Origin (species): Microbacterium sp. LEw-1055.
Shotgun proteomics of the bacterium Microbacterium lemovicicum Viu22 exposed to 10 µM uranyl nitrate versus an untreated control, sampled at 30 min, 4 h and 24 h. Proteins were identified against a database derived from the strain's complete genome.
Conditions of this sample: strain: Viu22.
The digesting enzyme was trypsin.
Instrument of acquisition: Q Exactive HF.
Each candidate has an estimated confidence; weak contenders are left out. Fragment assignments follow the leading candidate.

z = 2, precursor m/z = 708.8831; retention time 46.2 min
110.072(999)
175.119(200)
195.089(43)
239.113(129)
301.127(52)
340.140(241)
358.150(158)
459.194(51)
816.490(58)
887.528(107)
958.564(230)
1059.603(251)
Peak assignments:
mz,ion
110.072,imm. H
1059.603,y10
340.140,b3-18
958.564,y9
175.119,y1
358.150,b3
239.113,internal HT
887.528,y8
816.490,y7
301.127,internal YH
459.194,b4
Sequence: GYHTAASTLNLIR
Chance of being right: 45%
Runners-up: GYHTAASTINLIR - 45%
Measured neutral mass: 1415.752 Da